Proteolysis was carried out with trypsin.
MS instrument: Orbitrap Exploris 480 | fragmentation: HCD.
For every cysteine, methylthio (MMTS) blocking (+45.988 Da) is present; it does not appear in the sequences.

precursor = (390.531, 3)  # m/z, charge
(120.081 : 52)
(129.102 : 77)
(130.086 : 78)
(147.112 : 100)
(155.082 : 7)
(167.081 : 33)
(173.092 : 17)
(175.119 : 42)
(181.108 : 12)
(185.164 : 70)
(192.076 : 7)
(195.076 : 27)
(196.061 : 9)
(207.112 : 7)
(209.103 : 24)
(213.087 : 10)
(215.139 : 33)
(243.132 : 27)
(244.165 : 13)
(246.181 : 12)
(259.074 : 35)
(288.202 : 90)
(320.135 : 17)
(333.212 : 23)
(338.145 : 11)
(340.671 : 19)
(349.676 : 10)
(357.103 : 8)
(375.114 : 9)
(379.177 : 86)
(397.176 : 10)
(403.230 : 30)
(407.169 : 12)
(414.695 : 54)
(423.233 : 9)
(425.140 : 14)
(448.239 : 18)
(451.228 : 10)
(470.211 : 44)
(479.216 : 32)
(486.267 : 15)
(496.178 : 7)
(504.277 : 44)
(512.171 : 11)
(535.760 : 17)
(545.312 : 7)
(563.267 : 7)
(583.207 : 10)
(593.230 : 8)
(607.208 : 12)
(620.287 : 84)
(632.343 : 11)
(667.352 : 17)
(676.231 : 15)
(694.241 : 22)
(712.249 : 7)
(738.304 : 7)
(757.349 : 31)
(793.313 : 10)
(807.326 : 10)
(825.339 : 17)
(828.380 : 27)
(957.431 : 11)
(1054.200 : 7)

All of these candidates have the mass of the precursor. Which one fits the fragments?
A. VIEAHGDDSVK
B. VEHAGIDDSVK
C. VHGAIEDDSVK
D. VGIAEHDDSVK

It is A, VIEAHGDDSVK. Ion matches (b and y): 13 for A, 6 for B, 6 for C and 6 for D.

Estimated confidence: 99%
Peak annotations:
mz,ion
147.11,y1
379.18,y7 2+
620.29,y6
130.09,y1-NH3
129.10,y1-H2O
185.16,a2
414.70,y8 2+
470.21,y9-H2O 2+
215.14,internal-IE-CO
479.22,y9 2+
757.35,y7
243.13,internal-IE
828.38,y8
209.10,internal-AH
333.21,y3
448.24,y4
535.76,y10 2+
320.14,internal-EAH-H2O
425.14,internal-HGDD
246.18,y2
181.11,internal-AH-CO
957.43,y9
338.15,internal-EAH
451.23,internal-IEAH
375.11,internal-GDDS
563.27,y5